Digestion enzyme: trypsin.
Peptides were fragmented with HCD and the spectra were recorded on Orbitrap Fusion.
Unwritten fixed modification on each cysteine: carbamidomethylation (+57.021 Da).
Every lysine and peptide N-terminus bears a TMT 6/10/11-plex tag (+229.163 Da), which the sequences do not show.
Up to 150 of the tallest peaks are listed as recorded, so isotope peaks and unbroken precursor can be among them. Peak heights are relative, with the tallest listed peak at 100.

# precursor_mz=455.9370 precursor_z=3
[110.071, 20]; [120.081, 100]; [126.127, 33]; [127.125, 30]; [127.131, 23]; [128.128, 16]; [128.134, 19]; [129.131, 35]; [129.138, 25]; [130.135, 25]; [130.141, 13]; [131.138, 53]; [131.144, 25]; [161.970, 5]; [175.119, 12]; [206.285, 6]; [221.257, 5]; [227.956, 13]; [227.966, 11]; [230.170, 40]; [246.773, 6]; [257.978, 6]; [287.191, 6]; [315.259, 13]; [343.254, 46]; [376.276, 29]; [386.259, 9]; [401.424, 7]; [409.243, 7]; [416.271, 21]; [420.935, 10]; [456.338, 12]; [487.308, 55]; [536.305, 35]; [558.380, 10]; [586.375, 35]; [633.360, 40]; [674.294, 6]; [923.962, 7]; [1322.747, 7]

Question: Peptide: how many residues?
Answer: The peptide is 8 residues long.

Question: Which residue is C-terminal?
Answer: Lysine (K)

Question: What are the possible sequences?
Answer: SVAVFPCK
Assignment confidence: confident

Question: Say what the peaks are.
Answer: y1 +K = 376.276; y2 +C = 536.305; y3 +P = 633.360; b2 +SV = 416.271; b3 +A = 487.308; b4 +V = 586.375; a4 = 558.380; imm F = 120.081; cleaved tag = 230.170; reporter ion = 126.127; reporter ion = 127.125; reporter ion = 127.131; reporter ion = 128.128; reporter ion = 128.134; reporter ion = 129.131; reporter ion = 129.138; reporter ion = 130.135; reporter ion = 130.141; reporter ion = 131.138; reporter ion = 131.144

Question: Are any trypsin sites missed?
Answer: No site was missed.

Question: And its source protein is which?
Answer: Eukaryotic translation initiation factor 5B (eIF5B, Q9NJH7), residues 1010 to 1017; it is shared, with other genes numbering 2.